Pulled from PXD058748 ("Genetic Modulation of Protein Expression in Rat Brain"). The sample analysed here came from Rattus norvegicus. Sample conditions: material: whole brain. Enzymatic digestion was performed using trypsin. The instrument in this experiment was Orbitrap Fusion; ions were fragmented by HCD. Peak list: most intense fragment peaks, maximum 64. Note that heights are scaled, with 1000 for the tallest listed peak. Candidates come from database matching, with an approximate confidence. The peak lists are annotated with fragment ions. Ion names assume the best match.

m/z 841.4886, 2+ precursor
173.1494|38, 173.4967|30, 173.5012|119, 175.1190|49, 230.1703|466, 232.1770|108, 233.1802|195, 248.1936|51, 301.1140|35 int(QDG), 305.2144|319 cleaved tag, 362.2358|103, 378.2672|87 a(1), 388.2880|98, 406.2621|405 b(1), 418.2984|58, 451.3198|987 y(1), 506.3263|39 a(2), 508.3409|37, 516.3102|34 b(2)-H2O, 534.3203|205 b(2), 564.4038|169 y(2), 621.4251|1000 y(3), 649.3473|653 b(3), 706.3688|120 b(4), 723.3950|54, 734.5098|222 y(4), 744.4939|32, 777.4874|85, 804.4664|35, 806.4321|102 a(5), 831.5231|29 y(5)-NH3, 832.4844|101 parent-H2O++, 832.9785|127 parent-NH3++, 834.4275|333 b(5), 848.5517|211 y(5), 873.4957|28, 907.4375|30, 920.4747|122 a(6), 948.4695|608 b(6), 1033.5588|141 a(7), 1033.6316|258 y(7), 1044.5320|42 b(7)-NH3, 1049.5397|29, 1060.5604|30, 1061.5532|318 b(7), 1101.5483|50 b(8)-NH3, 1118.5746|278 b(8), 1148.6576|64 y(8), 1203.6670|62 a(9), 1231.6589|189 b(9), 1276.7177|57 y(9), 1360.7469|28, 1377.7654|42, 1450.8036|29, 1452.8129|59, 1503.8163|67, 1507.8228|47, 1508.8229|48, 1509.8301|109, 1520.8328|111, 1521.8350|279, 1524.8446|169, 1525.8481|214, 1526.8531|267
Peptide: [TMTpro]-TQDGQNIGIK[TMTpro] (99%)
Mass error: -1.7 ppm | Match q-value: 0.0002 | Protein: Neuropilin and tolloid-like protein 2 (Neto2, C6K2K4) | Residues: 29-38 | Taxon: Rattus norvegicus